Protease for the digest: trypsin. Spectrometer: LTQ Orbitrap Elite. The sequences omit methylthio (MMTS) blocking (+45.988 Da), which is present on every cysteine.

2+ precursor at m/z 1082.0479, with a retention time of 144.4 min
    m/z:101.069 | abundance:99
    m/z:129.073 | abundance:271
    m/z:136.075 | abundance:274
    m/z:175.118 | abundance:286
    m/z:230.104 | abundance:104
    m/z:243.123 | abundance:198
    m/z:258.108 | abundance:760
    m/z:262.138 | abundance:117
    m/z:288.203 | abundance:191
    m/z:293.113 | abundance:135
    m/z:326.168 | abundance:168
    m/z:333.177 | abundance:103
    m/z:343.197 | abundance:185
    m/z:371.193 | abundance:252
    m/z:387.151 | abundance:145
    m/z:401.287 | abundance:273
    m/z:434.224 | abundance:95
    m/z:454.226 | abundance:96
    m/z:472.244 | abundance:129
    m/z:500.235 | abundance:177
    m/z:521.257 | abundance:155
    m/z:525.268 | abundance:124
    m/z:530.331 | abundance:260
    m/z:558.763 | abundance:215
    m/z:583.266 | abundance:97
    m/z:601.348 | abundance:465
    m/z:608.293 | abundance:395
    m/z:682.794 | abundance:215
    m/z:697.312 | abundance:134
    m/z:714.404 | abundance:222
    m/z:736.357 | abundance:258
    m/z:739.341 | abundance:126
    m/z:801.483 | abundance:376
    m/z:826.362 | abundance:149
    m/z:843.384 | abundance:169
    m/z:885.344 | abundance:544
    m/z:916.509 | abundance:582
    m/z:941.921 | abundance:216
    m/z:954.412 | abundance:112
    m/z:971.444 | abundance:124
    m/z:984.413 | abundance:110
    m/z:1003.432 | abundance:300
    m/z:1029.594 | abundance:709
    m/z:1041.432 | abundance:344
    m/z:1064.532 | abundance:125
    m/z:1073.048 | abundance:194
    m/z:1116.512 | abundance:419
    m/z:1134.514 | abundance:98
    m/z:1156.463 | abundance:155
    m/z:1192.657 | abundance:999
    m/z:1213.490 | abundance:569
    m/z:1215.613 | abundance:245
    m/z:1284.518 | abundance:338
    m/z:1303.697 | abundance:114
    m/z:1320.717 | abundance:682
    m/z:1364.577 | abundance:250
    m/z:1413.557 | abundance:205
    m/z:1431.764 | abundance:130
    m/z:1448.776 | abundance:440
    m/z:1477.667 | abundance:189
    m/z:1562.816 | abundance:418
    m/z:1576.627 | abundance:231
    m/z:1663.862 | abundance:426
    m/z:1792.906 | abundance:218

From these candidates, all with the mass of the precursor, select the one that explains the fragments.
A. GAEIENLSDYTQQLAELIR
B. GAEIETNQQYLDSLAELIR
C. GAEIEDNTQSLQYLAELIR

Chosen: B (GAEIETNQQYLDSLAELIR). Matches among the b and y ions: 9 for A, 19 for B and 9 for C.

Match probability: 0.99
Fragment annotation: a2 (101.069) | immonium Y (136.075) | y1 (175.118) | b3 (258.108) | y2 (288.203) | a4 (343.197) | b4 (371.193) | y3 (401.287) | a5 (472.244) | b5 (500.235) | y4 (530.331) | b7-18 (697.312) | y7 (801.483) | b8-17 (826.362) | b8 (843.384) | y8 (916.509) | b9-17 (954.412) | b9 (971.444) | y9 (1029.594) | parent-18(2+) (1073.048) | b10 (1134.514) | y10 (1192.657) | y11-17 (1303.697) | y11 (1320.717) | y12 (1448.776) | y13 (1562.816) | y14 (1663.862) | y15 (1792.906)